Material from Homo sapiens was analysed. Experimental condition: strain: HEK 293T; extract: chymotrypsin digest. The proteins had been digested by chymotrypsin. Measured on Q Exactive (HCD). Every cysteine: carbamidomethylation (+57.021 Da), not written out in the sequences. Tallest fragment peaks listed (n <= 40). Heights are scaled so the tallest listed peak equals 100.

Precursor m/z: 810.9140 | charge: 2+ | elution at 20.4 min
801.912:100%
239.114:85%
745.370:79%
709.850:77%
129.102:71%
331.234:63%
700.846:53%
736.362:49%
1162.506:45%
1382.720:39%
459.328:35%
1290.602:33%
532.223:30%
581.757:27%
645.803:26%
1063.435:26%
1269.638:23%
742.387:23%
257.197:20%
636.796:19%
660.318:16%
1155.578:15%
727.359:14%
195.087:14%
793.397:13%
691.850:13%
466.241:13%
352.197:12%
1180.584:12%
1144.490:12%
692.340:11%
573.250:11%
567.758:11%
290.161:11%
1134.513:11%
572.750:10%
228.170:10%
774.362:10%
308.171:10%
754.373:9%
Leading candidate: HTINGHNCEVKKAL [0.99]
PTMs: only the fixed ones | Elemental formula: C68H113N23O21S | Calculated monoisotopic mass: 1619.8202 Da | Intensity explained: 84% | Backbone bonds with an ion: 11 of 13 | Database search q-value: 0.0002 | Source protein: Heterogeneous nuclear ribonucleoprotein A3 (HNRNPA3, P51991) | Position in protein: 189-202 | Protein's organism: Homo sapiens | Observed mass: 1619.813 Da | Order taken from the database: G5-H6, C8-E9
Fragment ions:
- 801.912: parent-H2O^2
- 239.114: b(2)
- 745.370: b(13)^2
- 709.850: b(12)^2
- 331.234: y(3)
- 700.846: b(12)-H2O^2
- 736.362: b(13)-H2O^2
- 1162.506: b(10)
- 1382.720: y(12)
- 459.328: y(4)
- 1290.602: b(11)
- 532.223: b(9)^2
- 581.757: b(10)^2
- 645.803: b(11)^2
- 1063.435: b(9)
- 1269.638: y(11)
- 742.387: y(13)^2
- 257.197: int KK
- 636.796: b(11)-H2O^2
- 660.318: b(6)
- 195.087: int GH
- 466.241: b(4)
- 352.197: b(3)
- 1144.490: b(10)-H2O
- 573.250: b(10)-H2O^2 M+1
- 1134.513: a(10)
- 572.750: b(10)-H2O^2
- 228.170: int VK
- 774.362: b(7)